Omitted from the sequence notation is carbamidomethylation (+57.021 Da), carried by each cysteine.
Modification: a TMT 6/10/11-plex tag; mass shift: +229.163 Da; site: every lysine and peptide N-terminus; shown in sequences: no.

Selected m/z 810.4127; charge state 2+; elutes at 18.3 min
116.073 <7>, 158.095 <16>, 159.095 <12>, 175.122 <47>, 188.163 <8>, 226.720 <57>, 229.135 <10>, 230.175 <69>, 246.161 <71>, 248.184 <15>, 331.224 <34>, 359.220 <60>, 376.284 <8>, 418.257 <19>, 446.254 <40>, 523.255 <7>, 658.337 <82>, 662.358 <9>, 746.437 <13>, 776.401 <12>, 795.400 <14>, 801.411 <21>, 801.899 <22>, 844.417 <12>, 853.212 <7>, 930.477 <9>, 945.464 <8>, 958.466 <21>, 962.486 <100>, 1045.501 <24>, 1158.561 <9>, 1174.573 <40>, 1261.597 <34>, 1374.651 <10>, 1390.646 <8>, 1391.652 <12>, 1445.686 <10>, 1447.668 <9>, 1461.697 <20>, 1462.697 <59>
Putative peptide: ESPDWNSLSEAR (confident)
Modified residues: only the fixed ones
Elemental formula: C66[13C]4H107N18[15N]O25
Calculated mass: 1618.7790 Da
Mass error: +19.6 ppm
Matched intensity: 76%
Backbone bonds with an ion: 8 of 11
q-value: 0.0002
Neutral mass: 1618.811 Da
Stretches of unproven order: P3-D4, L8-E10
Peak annotations:
116.073 <7> = ?, 158.095 <16> = y1-NH3, 159.095 <12> = immonium W, 175.122 <47> = y1, 188.163 <8> = ?, 226.720 <57> = ?, 229.135 <10> = y2-NH3, 230.175 <69> = whole tag, 246.161 <71> = y2, 248.184 <15> = ?, 331.224 <34> = a1, 359.220 <60> = b1, 376.284 <8> = ?, 418.257 <19> = a2, 446.254 <40> = b2, 523.255 <7> = ?, 658.337 <82> = b4, 662.358 <9> = y6, 746.437 <13> = ?, 776.401 <12> = y7, 795.400 <14> = ?, 801.411 <21> = p-H2O^2, 801.899 <22> = p-NH3^2, 844.417 <12> = b5, 853.212 <7> = ?, 930.477 <9> = a6, 945.464 <8> = y8-NH3, 958.466 <21> = b6, 962.486 <100> = y8, 1045.501 <24> = b7, 1158.561 <9> = ?, 1174.573 <40> = y10, 1261.597 <34> = y11, 1374.651 <10> = b10, 1390.646 <8> = ?, 1391.652 <12> = ?, 1445.686 <10> = b11, 1447.668 <9> = ?, 1461.697 <20> = ?, 1462.697 <59> = ?

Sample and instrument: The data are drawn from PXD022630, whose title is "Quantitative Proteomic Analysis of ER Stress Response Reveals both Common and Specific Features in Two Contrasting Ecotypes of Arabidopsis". Source species: Arabidopsis thaliana. Experimental condition: material: whole seedlings. Digest: trypsin. Spectra were recorded on Q Exactive using HCD fragmentation.